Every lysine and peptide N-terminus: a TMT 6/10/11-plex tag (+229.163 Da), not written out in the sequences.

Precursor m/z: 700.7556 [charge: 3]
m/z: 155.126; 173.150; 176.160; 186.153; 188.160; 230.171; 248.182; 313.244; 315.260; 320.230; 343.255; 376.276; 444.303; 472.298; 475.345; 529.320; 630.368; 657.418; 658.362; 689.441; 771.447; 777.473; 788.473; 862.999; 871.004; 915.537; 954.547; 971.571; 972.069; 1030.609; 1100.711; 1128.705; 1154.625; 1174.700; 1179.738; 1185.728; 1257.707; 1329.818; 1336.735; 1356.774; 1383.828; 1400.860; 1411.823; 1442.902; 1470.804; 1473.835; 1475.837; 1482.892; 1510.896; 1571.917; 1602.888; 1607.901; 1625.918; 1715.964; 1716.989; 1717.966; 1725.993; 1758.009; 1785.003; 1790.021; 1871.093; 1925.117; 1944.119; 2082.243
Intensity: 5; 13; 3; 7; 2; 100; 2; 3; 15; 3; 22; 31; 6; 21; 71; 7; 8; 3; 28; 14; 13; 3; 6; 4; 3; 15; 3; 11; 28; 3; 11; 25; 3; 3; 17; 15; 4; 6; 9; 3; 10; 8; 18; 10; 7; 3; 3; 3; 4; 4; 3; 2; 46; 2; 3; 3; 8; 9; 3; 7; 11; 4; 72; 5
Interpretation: LEGELKGPEVDVK
Confidence in the match: 0.99
Modifications: only the fixed ones; Formula: C86[13C]12H165N18[15N]3O28; Matched intensity: 65%; Bonds covered: 11 of 12; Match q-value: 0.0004; Order not shown by the fragments: P8-E9
Fragment ions: tag ion at 230.171; a1 at 315.260; b1 at 343.255; y1 at 376.276; a2 at 444.303; b2 at 472.298; y2 at 475.345; b3 at 529.320; a4 at 630.368; int(GELK) at 657.418; b4 at 658.362; y4 at 689.441; b5 at 771.447; y10-18^2 at 777.473; b12^2 at 862.999; y6 at 915.537; y7-18 at 954.547; a6 at 1100.711; b6 at 1128.705; b7 at 1185.728; y8 at 1329.818; a9 at 1383.828; b9 at 1411.823; y9 at 1442.902; a10 at 1482.892; b10 at 1510.896; b11-18 at 1607.901; b11 at 1625.918; y12 at 1758.009

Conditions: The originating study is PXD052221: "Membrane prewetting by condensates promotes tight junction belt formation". The sample comes from Canis lupus familiaris. Experimental condition: strain: MDCK-II. The digesting enzyme was trypsin. Acquired on Orbitrap Fusion Lumos.